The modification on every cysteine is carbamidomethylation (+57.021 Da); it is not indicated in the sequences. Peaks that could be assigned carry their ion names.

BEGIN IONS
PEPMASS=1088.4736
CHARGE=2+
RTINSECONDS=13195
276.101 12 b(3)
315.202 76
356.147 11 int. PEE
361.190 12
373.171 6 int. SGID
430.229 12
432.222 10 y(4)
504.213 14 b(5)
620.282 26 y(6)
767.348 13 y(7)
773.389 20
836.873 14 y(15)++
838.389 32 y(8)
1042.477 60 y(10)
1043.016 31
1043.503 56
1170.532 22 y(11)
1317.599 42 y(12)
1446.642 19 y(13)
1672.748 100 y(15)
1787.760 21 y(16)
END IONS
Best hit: MSGIDPEEFQGFAFGMGAER - 0.99
Precursor mass error: -3.4 ppm; Share of listed intensity explained: 66%; Backbone bonds with an ion: 11 of 19; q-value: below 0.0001

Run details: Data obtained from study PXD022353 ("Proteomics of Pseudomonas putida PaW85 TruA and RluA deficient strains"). Sample source (organism): Pseudomonas putida KT2440. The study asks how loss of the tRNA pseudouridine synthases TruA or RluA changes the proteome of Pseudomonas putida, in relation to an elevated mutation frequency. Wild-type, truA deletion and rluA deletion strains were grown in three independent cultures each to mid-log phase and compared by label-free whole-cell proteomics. Recorded for this sample: strain: PaW85 (KT2440 isogenic); material: whole cells; genotype: rluA deletion; medium: M9 glucose + casamino acids; time: mid-log phase. The digesting enzyme was trypsin. Spectrometer: LTQ Orbitrap XL.